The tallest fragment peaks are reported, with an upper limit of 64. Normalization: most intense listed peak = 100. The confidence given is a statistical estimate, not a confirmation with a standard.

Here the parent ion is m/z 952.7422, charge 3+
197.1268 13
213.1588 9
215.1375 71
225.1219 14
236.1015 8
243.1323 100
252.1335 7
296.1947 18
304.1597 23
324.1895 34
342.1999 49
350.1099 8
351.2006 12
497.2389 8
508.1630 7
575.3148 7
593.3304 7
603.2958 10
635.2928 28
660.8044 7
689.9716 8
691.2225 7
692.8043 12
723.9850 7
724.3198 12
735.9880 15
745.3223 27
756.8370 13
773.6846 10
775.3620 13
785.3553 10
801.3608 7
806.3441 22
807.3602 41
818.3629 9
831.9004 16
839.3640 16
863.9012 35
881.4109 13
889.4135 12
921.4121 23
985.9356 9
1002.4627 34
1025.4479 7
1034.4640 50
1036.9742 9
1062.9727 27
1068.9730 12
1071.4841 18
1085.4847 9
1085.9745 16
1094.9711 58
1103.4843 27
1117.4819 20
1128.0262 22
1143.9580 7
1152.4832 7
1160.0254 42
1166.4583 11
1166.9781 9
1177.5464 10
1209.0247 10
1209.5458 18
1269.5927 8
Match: ELVLS(+79.97)S(+79.97)PEDLTQDFEEM(+15.99)KREER - almost certain
Modifications: phosphorylation on S5, phosphorylation on S6 and oxidation on M17 | Calculated monoisotopic mass: 2855.1974 Da | Error: +2.6 ppm | Explained intensity: 52% | Backbone bonds with an ion: 12 of 21 | Precursor neutral mass: 2855.205 Da | Order not fixed by the main ion series: E1-L2, L4-S6, F14-E15, E16-E20, E21-R22
Matched peaks:
* 243.1323 = b2
* 215.1375 = a2
* 1034.4640 = y16 2+
* 342.1999 = b3
* 807.3602 = y12 2+
* 863.9012 = y13 2+
* 324.1895 = b3-H2O
* 1002.4627 = y16-CH4SO 2+
* 635.2928 = y9 2+
* 921.4121 = y14 2+
* 304.1597 = y2
* 831.9004 = y13-CH4SO 2+
* 225.1219 = b2-H2O
* 756.8370 = y11 2+
* 775.3620 = y12-CH4SO 2+
* 1068.9730 = y17-H3PO4 2+
* 889.4135 = y14-CH4SO 2+
* 692.8043 = y10 2+
* 603.2958 = y9-CH4SO 2+
* 985.9356 = y15 2+
* 213.1588 = LV internal
* 497.2389 = y7 2+
* 1025.4479 = y16-H2O 2+
* 660.8044 = y10-CH4SO 2+

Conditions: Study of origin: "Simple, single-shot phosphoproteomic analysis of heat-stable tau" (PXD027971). Species in the dataset: Macaca mulatta and Rattus norvegicus. Sample details: material: dorsolateral prefrontal cortex; time: 28.6 years of age; age group: aged; extract: heat-stable fraction, TiO2 phosphopeptide enrichment. The peptides result from digestion with trypsin. MS instrument: Q Exactive.